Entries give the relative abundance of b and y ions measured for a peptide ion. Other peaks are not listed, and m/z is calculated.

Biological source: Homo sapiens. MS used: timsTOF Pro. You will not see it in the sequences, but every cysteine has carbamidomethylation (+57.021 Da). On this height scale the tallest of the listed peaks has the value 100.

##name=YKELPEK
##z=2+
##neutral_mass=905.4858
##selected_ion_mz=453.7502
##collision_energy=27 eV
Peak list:
#1 276.155:52 [y2]
#2 292.166:49 [b2]
#3 373.208:55 [y3]
#4 486.292:42 [y4]
#5 534.292:66 [b4]
#6 615.335:100 [y5]
#7 743.430:50 [y6]

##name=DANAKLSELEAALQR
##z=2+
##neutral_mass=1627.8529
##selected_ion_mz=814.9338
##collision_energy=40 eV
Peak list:
#1 301.114:78 [b3]
#2 372.151:41 [b4]
#3 416.262:66 [y3]
#4 487.299:64 [y4]
#5 500.246:75 [b5]
#6 558.336:52 [y5]
#7 613.330:53 [b6]
#8 687.378:50 [y6]
#9 700.362:53 [b7]
#10 800.462:100 [y7]
#11 829.405:70 [b8]
#12 929.505:64 [y8]
#13 1016.537:53 [y9]
#14 1071.532:73 [b10]
#15 1129.621:66 [y10]
#16 1213.606:62 [b12]
#17 1257.716:39 [y11]

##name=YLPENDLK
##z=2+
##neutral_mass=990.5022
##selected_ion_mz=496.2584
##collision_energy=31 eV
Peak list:
#1 260.197:54 [y2]
#2 277.155:24 [b2]
#3 375.224:32 [y3]
#4 489.267:26 [y4]
#5 618.309:27 [y5]
#6 715.362:100 [y6]
#7 828.446:20 [y7]

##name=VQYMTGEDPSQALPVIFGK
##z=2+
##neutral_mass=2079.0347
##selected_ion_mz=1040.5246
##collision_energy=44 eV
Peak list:
#1 351.203:100 [y3]
#2 623.286:66 [b5]
#3 660.408:59 [y6]
#4 924.377:55 [b8]
#5 1059.620:50 [y10]
#6 1156.672:93 [y11]
#7 1420.641:54 [b13]
#8 1457.763:43 [y14]

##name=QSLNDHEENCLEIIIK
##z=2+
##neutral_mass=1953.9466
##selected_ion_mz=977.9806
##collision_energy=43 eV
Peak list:
#1 486.365:27 [y4]
#2 558.252:100 [b5]
#3 615.408:77 [y5]
#4 695.311:18 [b6]
#5 1131.608:32 [y9]
#6 1469.596:8 [b12]

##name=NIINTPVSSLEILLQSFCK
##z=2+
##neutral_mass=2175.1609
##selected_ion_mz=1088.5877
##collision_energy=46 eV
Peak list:
#1 228.134:49 [b2]
#2 341.218:100 [b3]
#3 455.261:69 [b4]
#4 541.244:76 [y4]
#5 556.309:49 [b5]
#6 669.302:98 [y5]
#7 782.387:45 [y6]
#8 895.471:15 [y7]
#9 1008.555:87 [y8]
#10 1424.745:20 [y12]
#11 1620.867:46 [y14]